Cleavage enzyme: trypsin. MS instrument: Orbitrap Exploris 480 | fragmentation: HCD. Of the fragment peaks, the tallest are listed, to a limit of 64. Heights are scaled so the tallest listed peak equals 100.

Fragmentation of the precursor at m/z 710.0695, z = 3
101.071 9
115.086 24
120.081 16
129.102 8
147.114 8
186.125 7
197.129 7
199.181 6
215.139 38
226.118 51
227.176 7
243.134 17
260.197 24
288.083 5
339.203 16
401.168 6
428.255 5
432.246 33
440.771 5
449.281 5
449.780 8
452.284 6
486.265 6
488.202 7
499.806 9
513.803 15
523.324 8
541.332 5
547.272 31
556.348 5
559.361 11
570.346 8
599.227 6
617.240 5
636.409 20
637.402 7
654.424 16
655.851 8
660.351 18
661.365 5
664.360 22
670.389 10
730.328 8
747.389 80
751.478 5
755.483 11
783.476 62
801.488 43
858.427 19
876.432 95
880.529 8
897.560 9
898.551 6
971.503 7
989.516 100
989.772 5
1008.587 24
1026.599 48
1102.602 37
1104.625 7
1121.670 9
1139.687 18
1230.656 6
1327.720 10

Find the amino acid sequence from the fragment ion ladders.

The precursor, m/z 710.0695 with charge state 3+, has neutral mass 2127.187 Da.

Take water plus a proton (19.018) as the start and read the y series from the C-terminus:
y1 147.114: +128.096 = K
y2 260.197: +113.083 = L/I
y4 432.246: +172.049 = a gap that fits D + G (order open)
y5 547.272: +115.026 = D
y6 660.351: +113.079 = L/I
y7 747.389: +87.038 = S
y8 876.432: +129.043 = E
y9 989.516: +113.084 = L/I
y10 1102.602: +113.086 = L/I
y11 1230.656: +128.054 = Q
y12 1327.720: +97.064 = P
Last y ion to whole peptide (MH+): 800.47 = a gap, left open

For the b series, read from the N-terminus and start from a proton (1.007):
b2 243.134: +242.127 = a gap that fits E + L/I, or K + N (order open)
b4 428.255: +185.121 = a gap that fits G + K (order open)
b5 541.332: +113.077 = L/I
b6 654.424: +113.092 = L/I
b7 801.488: +147.064 = F
b9 1026.599: +225.111 = a gap that fits P + Q (order open)
b10 1139.687: +113.088 = L/I

Result: (242.127 Da)(185.121 Da)LLFPQLLESLD(172.049 Da)LK, incomplete where a mass is shown. Each L may be isoleucine.

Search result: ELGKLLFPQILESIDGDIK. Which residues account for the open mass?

EL weighs 242.127, for the gap of 242.127.
GK weighs 185.116, for the gap of 185.121.
GD weighs 172.048, for the gap of 172.049.
The whole peptide comes to 2127.183 Da, against 2127.187 measured.

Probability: 0.99
What each peak is:
* 989.52 = y(9)
* 876.43 = y(8)
* 747.39 = y(7)
* 783.48 = b(7)-H2O
* 226.12 = internal PQ
* 1026.60 = b(9)
* 801.49 = b(7)
* 215.14 = a(2)
* 1102.60 = y(10)
* 432.25 = y(4)
* 547.27 = y(5)
* 260.20 = y(2)
* 1008.59 = b(9)-H2O
* 664.36 = y(12)++
* 636.41 = b(6)-H2O
* 858.43 = y(8)-H2O
* 660.35 = y(6)
* 1139.69 = b(10)
* 243.13 = b(2)
* 654.42 = b(6)
* 120.08 = imm. F
* 339.20 = internal PQI
* 513.80 = b(9)++
* 1327.72 = y(12)
* 1121.67 = b(10)-H2O
* 101.07 = imm. Q
* 570.35 = b(10)++
* 655.85 = y(12)-NH3++
* 147.11 = y(1)
* 523.32 = b(5)-H2O
* 129.10 = y(1)-H2O
* 880.53 = b(8)-H2O
* 227.18 = internal LL
* 186.13 = internal GK
* 971.50 = y(9)-H2O
* 1230.66 = y(11)
* 199.18 = internal LL-CO
* 452.28 = internal PQIL
* 401.17 = internal IDGD
* 541.33 = b(5)
* 428.26 = b(4)
* 440.77 = b(8)-H2O++
* 288.08 = internal DGD